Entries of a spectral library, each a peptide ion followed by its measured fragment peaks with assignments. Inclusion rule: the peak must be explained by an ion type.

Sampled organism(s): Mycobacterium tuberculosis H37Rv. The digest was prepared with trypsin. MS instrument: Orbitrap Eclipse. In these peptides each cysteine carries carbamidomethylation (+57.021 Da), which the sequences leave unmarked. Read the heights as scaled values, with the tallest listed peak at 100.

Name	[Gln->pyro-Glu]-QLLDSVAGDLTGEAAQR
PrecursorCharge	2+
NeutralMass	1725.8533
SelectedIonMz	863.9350
m/e intensity annotation
159.113 4 int SV-CO
175.119 15 y1
187.109 4 int SV
197.128 6 a2
203.066 7 int DS
228.134 38 int VAG
229.117 7 int LD
303.178 3 y2
310.212 5 a3
338.207 21 b3
343.159 5 int VAGD
374.215 10 y3
445.254 14 y4
453.235 28 b4
522.256 32 b5-H2O
540.268 26 b5
621.324 22 b6-H2O
631.317 28 y6
710.366 5 b7
732.364 25 y7
845.446 33 y8
960.474 13 y9
1017.498 74 y10
1070.526 5 y11-H2O
1088.538 100 y11
1274.632 7 y13
END
Est. probability: 99%

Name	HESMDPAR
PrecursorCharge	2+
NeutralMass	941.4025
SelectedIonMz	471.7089
m/e intensity annotation
110.071 62 H immonium
175.118 30 y1
239.114 26 a2
249.099 17 b2-H2O
267.109 26 b2
326.185 16 y3-NH3
343.210 100 y3
600.208 20 b5
676.307 40 y6
805.357 27 y7
END
Est. probability: 95%

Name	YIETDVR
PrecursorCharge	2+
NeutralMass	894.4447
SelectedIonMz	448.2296
m/e intensity annotation
136.075 94 Y immonium
157.107 14 y1-H2O
158.092 10 y1-NH3
175.118 47 y1
249.159 78 a2
257.161 7 y2-NH3
274.187 100 y2
490.262 19 y4
619.302 78 y5
732.388 25 y6
END
Est. probability: 95%

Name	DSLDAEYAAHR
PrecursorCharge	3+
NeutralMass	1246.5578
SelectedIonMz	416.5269
m/e intensity annotation
110.071 14 H immonium
112.086 5 R-NH3 immonium
136.076 100 Y immonium
158.092 11 y1-NH3
175.071 21 a2
175.119 72 y1
203.066 7 b2
312.180 9 y2
316.114 13 int DAE
316.156 7 b3
364.679 10 y6-H2O 2+
383.215 23 y3
454.254 35 y4
617.317 40 y5
746.362 14 y6
932.423 13 y8
END
Est. probability: 99%